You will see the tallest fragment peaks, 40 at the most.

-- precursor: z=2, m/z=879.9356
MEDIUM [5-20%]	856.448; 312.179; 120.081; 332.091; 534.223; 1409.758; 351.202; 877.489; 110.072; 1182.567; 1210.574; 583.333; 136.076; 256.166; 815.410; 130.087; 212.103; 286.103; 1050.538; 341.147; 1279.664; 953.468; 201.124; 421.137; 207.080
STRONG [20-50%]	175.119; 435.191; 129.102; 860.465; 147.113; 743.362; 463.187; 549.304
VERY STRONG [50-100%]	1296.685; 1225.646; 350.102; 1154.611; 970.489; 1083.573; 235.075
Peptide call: M(ox)SDIAAAINLC(cam)SALHR
Match confidence: firm, 99%
PTMs: oxidation on M1 and carbamidomethylation on C11
Molecular formula: C72H123N23O24S2
Precursor error: +0.8 ppm
Share of listed intensity explained: 77%
Bond coverage: 12 of 15
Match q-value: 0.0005
Stretches of unproven order: M1-S2, S12-L14
Labelled peaks:
y1	175.119
y2	312.179
y5	583.333
y6	743.362
y7	856.448
y8	970.489
y9	1083.573
y10	1154.611
y11	1225.646
y12	1296.685
y13	1409.758
b2	235.075
b3	350.102
b4	463.187
b5	534.223
y8-17	953.468
y12-17	1279.664
b3-64	286.103
b3-18	332.091
a2	207.080
a4	435.191
int IAA	256.166
Imm-H	110.072

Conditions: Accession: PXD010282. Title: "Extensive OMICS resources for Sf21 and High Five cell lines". The study's record names Spodoptera frugiperda and Trichoplusia ni. Experimental condition: strain: Sf21; material: cells; extract: tryptic peptides, high pH reversed-phase prefractionated; method: MaxQuant Andromeda peak list, HCD FTMS. Digested with trypsin. Where isotope peaks gave a fragment's charge, it was converted to its singly charged m/z.